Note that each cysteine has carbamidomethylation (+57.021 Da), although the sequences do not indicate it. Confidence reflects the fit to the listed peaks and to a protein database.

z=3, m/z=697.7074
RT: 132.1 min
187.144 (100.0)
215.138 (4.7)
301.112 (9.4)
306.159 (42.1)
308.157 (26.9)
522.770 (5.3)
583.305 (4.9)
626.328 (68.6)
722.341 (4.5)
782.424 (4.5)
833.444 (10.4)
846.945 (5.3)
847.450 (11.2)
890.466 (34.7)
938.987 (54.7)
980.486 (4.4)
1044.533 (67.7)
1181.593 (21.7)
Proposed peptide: TIPSEGLVIHPTTEQALER
ID confidence: 0.90
PTMs: none; Calculated monoisotopic mass: 2090.1008 Da; Error: -0.2 ppm; Share of listed intensity explained: 77%; Cleavages seen: 6 of 18; From protein: UDP-N-acetylmuramate--L-alanyl-gamma-D-glutamyl-meso-2,6-diaminoheptandioate ligase (mpl, Q88QE7); Position in protein: 210-228; Organism: Pseudomonas putida; Precursor neutral mass: 2090.100 Da; Order taken from the database: T1-I2, G6-I9, P11-R19
Fragment matches: 1044.533 y9 | 522.770 y9 2+ | 1181.593 y10 | 782.424 y14 2+ | 846.945 y15 2+ | 890.466 y16 2+ | 938.987 y17 2+ | 626.328 y17 3+ | 215.138 b2 | 187.144 a2 | 583.305 internal-PSEGLV

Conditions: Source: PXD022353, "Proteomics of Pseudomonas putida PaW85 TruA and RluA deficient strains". Material from Pseudomonas putida KT2440 was analysed. Recorded for this sample: strain: PaW85 (KT2440 isogenic); material: whole cells; genotype: truA deletion; medium: M9 glucose + casamino acids; time: mid-log phase. Proteins were digested with trypsin. Mass spectrometer used: LTQ Orbitrap XL.